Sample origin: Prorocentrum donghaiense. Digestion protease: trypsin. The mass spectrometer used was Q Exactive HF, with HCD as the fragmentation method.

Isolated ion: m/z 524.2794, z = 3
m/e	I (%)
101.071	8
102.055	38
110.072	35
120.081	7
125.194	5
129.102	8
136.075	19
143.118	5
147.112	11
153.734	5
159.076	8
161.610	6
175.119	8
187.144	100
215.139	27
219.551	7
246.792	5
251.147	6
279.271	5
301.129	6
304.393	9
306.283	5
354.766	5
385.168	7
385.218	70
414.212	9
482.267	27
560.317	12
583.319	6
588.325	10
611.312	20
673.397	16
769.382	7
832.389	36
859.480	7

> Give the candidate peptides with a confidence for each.
RLDPETGEIYHLK
Confidence in the match: 0.99
Other possibilities: none close

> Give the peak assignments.
102.055 (E immonium); 110.072 (H immonium); 129.102 (y1-H2O); 136.075 (Y immonium); 147.112 (y1); 385.168 (int PETG); 385.218 (b3); 414.212 (int IYH); 482.267 (b4); 560.317 (y4); 583.319 (a5); 611.312 (b5); 673.397 (y5); 769.382 (b7)

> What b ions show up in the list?
b3, b4, b5 and b7.

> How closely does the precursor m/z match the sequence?
Computed m/z 524.2790, giving +0.8 ppm error.

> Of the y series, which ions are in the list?
y1, y4 and y5.

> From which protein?
UBC core domain-containing protein (PCOR1329_LOCUS61413, A0ABN9VYG2, Prorocentrum cordatum), residues 477 to 489; the same sequence is also encoded elsewhere (other genes: 1).